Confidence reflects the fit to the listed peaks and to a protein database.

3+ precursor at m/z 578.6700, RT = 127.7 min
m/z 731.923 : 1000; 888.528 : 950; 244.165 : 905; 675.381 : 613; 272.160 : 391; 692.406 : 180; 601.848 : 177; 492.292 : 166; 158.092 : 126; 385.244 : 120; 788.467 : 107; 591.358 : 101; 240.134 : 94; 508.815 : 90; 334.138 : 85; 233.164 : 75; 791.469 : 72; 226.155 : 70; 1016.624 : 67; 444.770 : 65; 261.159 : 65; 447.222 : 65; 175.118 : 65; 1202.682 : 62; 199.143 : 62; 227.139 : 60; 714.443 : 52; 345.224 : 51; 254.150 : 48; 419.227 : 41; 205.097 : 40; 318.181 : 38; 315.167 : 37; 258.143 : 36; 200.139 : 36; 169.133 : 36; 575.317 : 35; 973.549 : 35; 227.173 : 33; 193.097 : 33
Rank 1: [+57.0215]-TLLFGEKPVTVFGIR
Confidence in the match: 90%
Elemental formula: C82H132N20O21
Intensity explained: 94%
Bonds covered: 12 of 14
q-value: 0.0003
Neutral mass: 1732.988 Da
Residues the ladder does not order: G5-E6, G13-I14
What each peak is: 158.09 y(1)-NH3; 175.12 y(1); 205.10 FG internal; 226.16 KP internal; 227.17 LL internal; 233.16 LF-CO internal; 240.13 EK-H2O internal; 244.17 a(2); 254.15 b(2)-H2O; 258.14 EK internal; 261.16 LF internal; 272.16 b(2); 315.17 GEK internal; 318.18 LFG internal; 334.14 FGE internal; 345.22 y(3); 385.24 b(3); 444.77 y(8)++; 447.22 LFGE internal; 492.29 y(4); 508.82 y(9)++; 591.36 y(5); 601.85 y(11)++; 675.38 y(12)++; 692.41 y(6); 731.92 y(13)++; 788.47 y(14)++; 791.47 y(7); 888.53 y(8); 1016.62 y(9); 1202.68 y(11)

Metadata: Taxonomy: Arabidopsis thaliana. Purified TPLATE complex crosslinked with DSSO in solution, reduced, alkylated, Trypsin/LysC digested; nanoLC on 50 cm μPAC C18 column, Orbitrap Fusion Lumos data-dependent acquisition with stepped HCD. Enzymatic digestion was performed using trypsin.